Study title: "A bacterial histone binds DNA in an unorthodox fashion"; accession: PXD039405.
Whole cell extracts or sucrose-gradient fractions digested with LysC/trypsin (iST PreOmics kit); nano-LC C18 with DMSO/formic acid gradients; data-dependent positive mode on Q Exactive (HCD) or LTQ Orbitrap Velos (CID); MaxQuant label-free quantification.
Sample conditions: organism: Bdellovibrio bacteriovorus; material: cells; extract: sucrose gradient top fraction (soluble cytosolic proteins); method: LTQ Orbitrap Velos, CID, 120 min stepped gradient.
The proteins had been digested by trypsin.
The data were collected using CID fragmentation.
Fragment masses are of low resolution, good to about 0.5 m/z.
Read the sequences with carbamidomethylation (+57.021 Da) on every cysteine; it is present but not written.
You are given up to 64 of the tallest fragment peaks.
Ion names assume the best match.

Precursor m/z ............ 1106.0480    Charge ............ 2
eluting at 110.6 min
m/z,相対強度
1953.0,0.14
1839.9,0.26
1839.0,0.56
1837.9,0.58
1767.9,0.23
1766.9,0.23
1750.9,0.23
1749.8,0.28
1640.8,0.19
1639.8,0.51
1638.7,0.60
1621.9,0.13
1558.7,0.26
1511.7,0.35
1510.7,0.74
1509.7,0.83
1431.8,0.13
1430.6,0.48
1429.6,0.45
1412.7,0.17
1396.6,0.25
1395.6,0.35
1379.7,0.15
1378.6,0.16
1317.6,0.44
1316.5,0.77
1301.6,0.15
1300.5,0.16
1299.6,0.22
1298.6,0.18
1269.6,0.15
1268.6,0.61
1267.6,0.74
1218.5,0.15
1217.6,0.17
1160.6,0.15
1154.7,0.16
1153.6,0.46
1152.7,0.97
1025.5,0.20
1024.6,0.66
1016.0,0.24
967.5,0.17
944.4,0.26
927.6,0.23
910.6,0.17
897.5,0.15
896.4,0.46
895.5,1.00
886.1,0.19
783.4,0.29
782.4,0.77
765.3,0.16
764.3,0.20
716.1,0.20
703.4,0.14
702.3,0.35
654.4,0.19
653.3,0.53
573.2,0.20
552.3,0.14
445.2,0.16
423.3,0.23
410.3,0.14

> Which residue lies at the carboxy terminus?
Lysine, i.e. K.

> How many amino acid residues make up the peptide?
Peptide length = 19 residues.

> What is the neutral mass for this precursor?
2210.081 Da, which is the difference m/z − 1.00728 multiplied by 2.

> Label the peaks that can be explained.
y3 = 423.3, y4 = 552.3, y5 = 653.3, y6 = 782.4, y7 = 895.5, y10 = 1152.7, y11 = 1267.6, y12 = 1395.6, y13 = 1509.7, y14 = 1638.7, y15 = 1766.9, y16 = 1837.9, y18^2 = 1024.6, b4 = 445.2, b5 = 573.2, b6 = 702.3, b8 = 944.4, b10 = 1160.6, b11 = 1217.6, b12 = 1316.5, b13 = 1429.6, b14 = 1558.7, y6-H2O = 764.3, y12-NH3 = 1378.6, y15-NH3 = 1749.8, y16-H2O^2 = 910.6, b12-H2O = 1298.6, b12-NH3 = 1299.6, b13-NH3 = 1412.7, y5 iso1 = 654.4, b6 iso1 = 703.4, y6 iso1 = 783.4, y7 iso1 = 896.4, y10 iso1 = 1153.6, b11 iso1 = 1218.5, y11 iso1 = 1268.6, b12-NH3 iso1 = 1300.5, b12 iso1 = 1317.6, y12-NH3 iso1 = 1379.7, y12 iso1 = 1396.6, b13 iso1 = 1430.6, y13 iso1 = 1510.7, y14 iso1 = 1639.8, y15-NH3 iso1 = 1750.9, y15 iso1 = 1767.9, y16 iso1 = 1839.0

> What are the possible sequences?
YPIAQENQDTGVIETEYIK
Certainty: near certain, 99%

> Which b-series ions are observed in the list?
b4, b5, b6, b8, b10, b11, b12, b13 and b14.

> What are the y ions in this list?
y3, y4, y5, y6, y7, y10, y11, y12, y13, y14, y15, y16 and y18.

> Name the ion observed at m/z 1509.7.
The ion at m/z 1509.7 is y13, corresponding to the last 13 residues (NQDTGVIETEYIK), charge 1+.